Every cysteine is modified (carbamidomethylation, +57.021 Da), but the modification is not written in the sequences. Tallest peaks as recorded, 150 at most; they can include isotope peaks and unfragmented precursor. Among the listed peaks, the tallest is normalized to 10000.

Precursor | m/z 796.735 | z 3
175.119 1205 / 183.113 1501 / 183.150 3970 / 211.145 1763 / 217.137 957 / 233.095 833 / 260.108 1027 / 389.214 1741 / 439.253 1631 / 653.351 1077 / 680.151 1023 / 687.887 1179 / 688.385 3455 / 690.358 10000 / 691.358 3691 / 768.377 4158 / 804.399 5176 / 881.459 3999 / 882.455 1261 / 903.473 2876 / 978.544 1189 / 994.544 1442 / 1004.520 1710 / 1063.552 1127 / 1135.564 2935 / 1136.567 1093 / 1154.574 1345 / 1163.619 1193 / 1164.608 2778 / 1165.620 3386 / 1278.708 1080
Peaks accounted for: 183.150 [a2]; 211.145 [b2]; 233.095 [MT internal]; 260.108 [CV internal]; 389.214 [y4]; 439.253 [b4]; 653.351 [b6]; 690.358 [y7]; 691.358 [y7 13C]; 768.377 [b7]; 804.399 [y8]; 881.459 [b8]; 882.455 [b8 13C]; 903.473 [y9]; 994.544 [b9]; 1004.520 [y10]; 1135.564 [y11]; 1136.567 [y11 13C]; 1154.574 [b10]
Suggested sequence: PLLDDVDLICVMTVNPGFGGQK (prob. 99%)
Elemental formula: C105H170N26O33S2
Bond coverage: 13 of 21
From protein: Ribulose-phosphate 3-epimerase (rpe, A1B565)
Protein's organism: Paracoccus denitrificans
Observed mass: 2387.183 Da

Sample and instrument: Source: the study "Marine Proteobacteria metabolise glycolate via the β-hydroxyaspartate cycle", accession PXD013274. organism=Paracoccus denitrificans PD1222. Recorded for this sample: strain: PD1222; material: cells; time: mid-exponential phase; extract: SDS lysate, tryptic peptides (SP3). Proteins were subjected to digestion with trypsin. Tandem mass spectra were obtained on Q Exactive.